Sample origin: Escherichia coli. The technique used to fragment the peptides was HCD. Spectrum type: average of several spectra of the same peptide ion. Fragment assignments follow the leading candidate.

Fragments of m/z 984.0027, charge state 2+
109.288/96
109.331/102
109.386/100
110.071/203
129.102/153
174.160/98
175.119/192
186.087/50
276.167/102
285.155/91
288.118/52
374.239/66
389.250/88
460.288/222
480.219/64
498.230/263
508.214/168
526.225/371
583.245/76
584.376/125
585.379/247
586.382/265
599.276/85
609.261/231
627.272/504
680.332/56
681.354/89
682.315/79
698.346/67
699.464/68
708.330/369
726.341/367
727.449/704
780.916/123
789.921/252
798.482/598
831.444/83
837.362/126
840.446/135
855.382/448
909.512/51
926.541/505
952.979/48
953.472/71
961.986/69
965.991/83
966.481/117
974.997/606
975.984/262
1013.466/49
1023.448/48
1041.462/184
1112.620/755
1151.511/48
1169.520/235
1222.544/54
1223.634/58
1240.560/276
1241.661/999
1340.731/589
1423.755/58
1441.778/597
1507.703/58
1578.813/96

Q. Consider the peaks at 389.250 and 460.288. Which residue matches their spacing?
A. The step is 71.038; alanine (A) has residue mass 71.037 and matches it.

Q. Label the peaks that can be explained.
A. {"imm H": 110.071, "y1": 175.119, "y2": 276.167, "b3": 288.118, "y3": 389.250, "y4": 460.288, "a5": 498.230, "b5-H2O": 508.214, "b5": 526.225, "a6": 599.276, "b6-H2O": 609.261, "b6": 627.272, "a7": 698.346, "b7-H2O": 708.330, "b7": 726.341, "y7": 727.449, "y14-H2O 2+": 780.916, "y14 2+": 789.921, "y8": 798.482, "y15-H2O 2+": 831.444, "y15 2+": 840.446, "b8": 855.382, "y9-NH3": 909.512, "y9": 926.541, "precursor-H2O 2+": 974.997, "a9": 1013.466, "b9-H2O": 1023.448, "b9": 1041.462, "y10": 1112.620, "b10-H2O": 1151.511, "b10": 1169.520, "b11-H2O": 1222.544, "b11": 1240.560, "y11": 1241.661, "y12": 1340.731, "y13-H2O": 1423.755, "y13": 1441.778, "b14": 1507.703}

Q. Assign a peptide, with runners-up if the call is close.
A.
1. TGETHTVEWQAPAVAITR 0.99

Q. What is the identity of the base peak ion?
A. At m/z 1241.661: y11, corresponding to the last 11 residues (EWQAPAVAITR), charge 1+.

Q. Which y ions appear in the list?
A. y1, y2, y3, y4, y7, y8, y9, y10, y11, y12, y13, y14 and y15.

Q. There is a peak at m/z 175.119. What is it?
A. You are looking at y1 at m/z 175.119, which corresponds to the last residue (R), charge 1+.

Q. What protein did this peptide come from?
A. Protein FixB (fixB, P31574), residues 162 to 179.